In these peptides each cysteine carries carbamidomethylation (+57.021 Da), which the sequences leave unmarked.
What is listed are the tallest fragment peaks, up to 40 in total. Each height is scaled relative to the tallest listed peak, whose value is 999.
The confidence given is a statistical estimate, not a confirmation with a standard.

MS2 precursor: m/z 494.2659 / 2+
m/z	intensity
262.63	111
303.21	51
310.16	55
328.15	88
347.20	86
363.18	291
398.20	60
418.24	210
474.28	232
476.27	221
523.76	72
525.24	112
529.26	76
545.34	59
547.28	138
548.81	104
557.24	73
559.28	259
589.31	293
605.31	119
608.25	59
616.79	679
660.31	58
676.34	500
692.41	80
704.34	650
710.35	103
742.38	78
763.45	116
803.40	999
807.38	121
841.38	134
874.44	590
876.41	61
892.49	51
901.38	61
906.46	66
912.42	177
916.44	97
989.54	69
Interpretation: LAVDDWIR 0.99
Modifications: none
Formula: C45H70N12O13
Calculated monoisotopic mass: 986.5185 Da
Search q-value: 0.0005
Observed mass: 986.517 Da
Stretches of unproven order: W6-R8
Fragment annotation:
262.63	111	?
303.21	51	?
310.16	55	?
328.15	88	?
347.20	86	?
363.18	291	?
398.20	60	?
418.24	210	?
474.28	232	y3
476.27	221	?
523.76	72	?
525.24	112	?
529.26	76	?
545.34	59	?
547.28	138	?
548.81	104	?
557.24	73	?
559.28	259	?
589.31	293	y4
605.31	119	?
608.25	59	?
616.79	679	?
660.31	58	?
676.34	500	?
692.41	80	?
704.34	650	y5
710.35	103	?
742.38	78	?
763.45	116	?
803.40	999	y6
807.38	121	?
841.38	134	?
874.44	590	y7
876.41	61	?
892.49	51	?
901.38	61	?
906.46	66	?
912.42	177	?
916.44	97	?
989.54	69	?
Likely co-fragmented peptide: NAFTHAMYEAATR (3+), giving y3 347.20, y4 418.24, y5 547.28, y6 710.35, y7 841.38, y8 912.42

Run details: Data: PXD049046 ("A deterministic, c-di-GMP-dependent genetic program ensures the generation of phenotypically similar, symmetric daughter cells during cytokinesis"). The analysed material came from Myxococcus xanthus. Experimental condition: material: cells; treatment: biotin 100 µM and cephalexin 35 µg/ml; time: 4 h; medium: 1% CTT liquid medium; extract: streptavidin enrichment of biotinylated proteins, on-bead tryptic digest. The digest was prepared with trypsin. Data were collected with HCD fragmentation on Orbitrap Exploris 480.